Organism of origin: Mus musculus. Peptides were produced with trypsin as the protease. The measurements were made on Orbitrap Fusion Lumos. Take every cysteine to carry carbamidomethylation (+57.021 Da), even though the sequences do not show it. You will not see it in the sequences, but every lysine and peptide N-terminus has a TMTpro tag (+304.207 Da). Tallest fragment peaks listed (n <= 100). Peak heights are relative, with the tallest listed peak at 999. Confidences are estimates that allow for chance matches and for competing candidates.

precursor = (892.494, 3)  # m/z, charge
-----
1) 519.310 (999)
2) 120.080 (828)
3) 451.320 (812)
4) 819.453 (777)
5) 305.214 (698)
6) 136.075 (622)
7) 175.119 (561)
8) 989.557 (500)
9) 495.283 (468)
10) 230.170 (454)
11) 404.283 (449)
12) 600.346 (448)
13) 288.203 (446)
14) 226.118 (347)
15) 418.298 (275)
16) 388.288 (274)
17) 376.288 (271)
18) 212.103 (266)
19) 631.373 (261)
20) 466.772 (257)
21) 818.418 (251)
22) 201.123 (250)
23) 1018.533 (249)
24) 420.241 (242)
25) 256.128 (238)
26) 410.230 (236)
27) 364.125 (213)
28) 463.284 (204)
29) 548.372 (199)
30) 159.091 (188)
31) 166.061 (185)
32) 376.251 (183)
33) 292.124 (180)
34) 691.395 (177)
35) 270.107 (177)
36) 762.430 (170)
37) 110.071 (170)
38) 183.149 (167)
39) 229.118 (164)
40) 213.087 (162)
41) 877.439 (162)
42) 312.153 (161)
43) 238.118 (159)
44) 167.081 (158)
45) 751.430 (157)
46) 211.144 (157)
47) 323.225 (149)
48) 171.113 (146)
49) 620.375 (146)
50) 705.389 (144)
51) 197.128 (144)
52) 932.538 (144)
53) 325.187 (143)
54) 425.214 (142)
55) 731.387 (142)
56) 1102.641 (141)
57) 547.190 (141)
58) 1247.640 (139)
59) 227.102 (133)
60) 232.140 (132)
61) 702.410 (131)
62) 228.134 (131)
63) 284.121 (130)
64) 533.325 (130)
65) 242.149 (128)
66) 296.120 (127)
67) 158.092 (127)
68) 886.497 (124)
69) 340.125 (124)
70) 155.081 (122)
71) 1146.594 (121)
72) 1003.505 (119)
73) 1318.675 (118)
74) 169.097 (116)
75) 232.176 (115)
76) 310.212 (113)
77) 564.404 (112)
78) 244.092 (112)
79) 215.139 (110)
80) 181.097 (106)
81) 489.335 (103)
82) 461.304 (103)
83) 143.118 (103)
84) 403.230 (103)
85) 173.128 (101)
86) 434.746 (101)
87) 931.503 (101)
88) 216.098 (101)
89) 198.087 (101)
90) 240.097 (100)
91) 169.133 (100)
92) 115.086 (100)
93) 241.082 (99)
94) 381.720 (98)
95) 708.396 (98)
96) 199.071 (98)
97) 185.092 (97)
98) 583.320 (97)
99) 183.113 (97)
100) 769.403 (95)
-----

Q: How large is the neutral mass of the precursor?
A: The calculation (m/z − 1.00728) × 3 returns 2674.460 Da.

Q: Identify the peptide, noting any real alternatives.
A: DLSAAGIGLLAAATQSLSMPASLGR
How sure: near certain, 99%

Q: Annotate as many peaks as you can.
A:
y1-NH3: 158.092
y1: 175.119
GIG internal: 228.134
y2: 232.140
PAS-H2O internal: 238.118
AGI internal: 242.149
PAS internal: 256.128
cleaved tag: 305.214
b1: 420.241
b2: 533.325
y6-NH3: 583.320
y6: 600.346
b4: 691.395
y7: 731.387
b5: 762.430
y8: 818.418
b6: 819.453
precursor-H2O(3+): 886.497
y9: 931.503
b7: 932.538
b8: 989.557
y10: 1018.533
b9: 1102.641
y11: 1146.594
y12: 1247.640
y13: 1318.675

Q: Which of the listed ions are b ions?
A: b1, b2, b4, b5, b6, b7, b8 and b9.

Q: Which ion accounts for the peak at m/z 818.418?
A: m/z 818.418: y8, the last 8 residues (SMPASLGR), charge 1+.

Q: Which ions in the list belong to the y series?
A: y1, y2, y6, y7, y8, y9, y10, y11, y12 and y13.

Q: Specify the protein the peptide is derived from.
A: Matrin-3 (Matr3, Q8K310), residues 20 to 44 (other genes whose proteins hold it: 1).